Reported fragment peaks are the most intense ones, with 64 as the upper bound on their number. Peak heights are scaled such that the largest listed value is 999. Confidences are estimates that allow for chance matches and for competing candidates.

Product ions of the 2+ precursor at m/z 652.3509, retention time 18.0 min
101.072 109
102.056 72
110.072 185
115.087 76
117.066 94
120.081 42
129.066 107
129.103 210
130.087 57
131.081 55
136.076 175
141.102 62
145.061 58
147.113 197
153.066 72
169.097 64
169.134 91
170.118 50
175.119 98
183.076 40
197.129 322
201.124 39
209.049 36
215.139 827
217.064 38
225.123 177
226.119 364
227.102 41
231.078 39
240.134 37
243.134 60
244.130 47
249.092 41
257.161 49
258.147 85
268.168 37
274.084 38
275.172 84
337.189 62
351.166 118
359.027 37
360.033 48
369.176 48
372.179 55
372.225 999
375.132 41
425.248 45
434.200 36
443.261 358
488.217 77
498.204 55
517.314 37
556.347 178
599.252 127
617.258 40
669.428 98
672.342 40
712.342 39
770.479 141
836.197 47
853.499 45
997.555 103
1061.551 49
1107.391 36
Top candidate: EIGSM(ox)TILAPQK (high)
Elemental formula: C56H98N14O19S
Calculated monoisotopic mass: 1302.6853 Da
Mass error: +1.5 ppm
Share of listed intensity explained: 62%
Species: Nitrospira moscoviensis
Neutral mass: 1302.687 Da
Residues the ladder does not order: E1-I2, G3-M5
Explained peaks:
mz,ion
101.072,immonium Q
102.056,a1
117.066,internal GS-CO
129.103,y1-H2O
130.087,y1-NH3
141.102,internal AP-CO
145.061,internal GS
147.113,y1
169.097,internal AP
215.139,a2
225.123,b2-H2O
226.119,internal PQ
231.078,internal M(ox)T-H2O
243.134,b2
249.092,internal M(ox)T
257.161,y2-H2O
258.147,y2-NH3
275.172,y2
369.176,b4-H2O
372.225,y3
443.261,y4
556.347,y5
617.258,b6-H2O
669.428,y6
770.479,y7

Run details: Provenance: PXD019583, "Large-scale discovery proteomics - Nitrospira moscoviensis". Sample origin: Nitrospira moscoviensis. The sample: strain: M-1; genome: NZ_CP011801.1; material: cells; medium: NOB mineral salts medium with nitrite; setting: membrane bioreactor, steady state; extract: membrane protein fraction (DDM solubilised). The protease used was trypsin. The spectra were recorded on Q Exactive.